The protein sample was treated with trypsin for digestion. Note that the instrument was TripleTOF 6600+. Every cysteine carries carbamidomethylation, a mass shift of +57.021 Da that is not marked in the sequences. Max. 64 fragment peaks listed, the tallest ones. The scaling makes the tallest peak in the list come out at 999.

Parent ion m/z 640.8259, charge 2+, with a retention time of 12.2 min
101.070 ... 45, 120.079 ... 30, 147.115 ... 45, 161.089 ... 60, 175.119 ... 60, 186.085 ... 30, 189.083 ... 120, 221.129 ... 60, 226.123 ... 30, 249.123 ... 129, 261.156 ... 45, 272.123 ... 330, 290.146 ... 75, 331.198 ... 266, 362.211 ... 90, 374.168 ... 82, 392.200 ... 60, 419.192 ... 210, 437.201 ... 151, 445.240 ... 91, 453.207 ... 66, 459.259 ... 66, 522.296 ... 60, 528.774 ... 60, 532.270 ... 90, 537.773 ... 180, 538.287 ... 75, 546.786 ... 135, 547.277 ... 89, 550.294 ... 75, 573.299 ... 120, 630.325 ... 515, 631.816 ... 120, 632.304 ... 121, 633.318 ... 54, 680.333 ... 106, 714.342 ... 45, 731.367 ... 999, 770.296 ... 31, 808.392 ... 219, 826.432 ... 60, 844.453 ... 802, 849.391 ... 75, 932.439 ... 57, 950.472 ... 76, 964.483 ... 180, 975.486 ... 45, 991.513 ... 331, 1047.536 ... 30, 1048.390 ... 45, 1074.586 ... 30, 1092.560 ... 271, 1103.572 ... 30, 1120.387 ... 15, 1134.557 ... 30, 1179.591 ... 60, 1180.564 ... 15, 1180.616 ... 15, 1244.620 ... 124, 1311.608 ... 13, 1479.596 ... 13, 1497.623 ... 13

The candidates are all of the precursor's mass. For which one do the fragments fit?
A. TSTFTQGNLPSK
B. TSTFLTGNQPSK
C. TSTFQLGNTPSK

B
Match counts for b and y ions: 11 for A, 16 for B and 11 for C.

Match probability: 99%
Fragment annotation: immonium Q = 101.070, immonium F = 120.079, y1 = 147.115, a2 = 161.089, b2 = 189.083, int. TF-CO = 221.129, int. TF = 249.123, b3-H2O = 272.123, y3 = 331.198, b4-H2O = 419.192, b4 = 437.201, y4 = 459.259, a5 = 522.296, b5-H2O = 532.270, y10-H2O^2 = 537.773, y10^2 = 546.786, b5 = 550.294, y5 = 573.299, y6 = 630.325, parent-H2O^2 = 631.816, parent-NH3^2 = 632.304, b6-H2O = 633.318, y7-NH3 = 714.342, y7 = 731.367, y8-H2O = 826.432, y8 = 844.453, b9-H2O = 932.439, b9 = 950.472, y9 = 991.513, y10 = 1092.560, b11 = 1134.557, y11 = 1179.591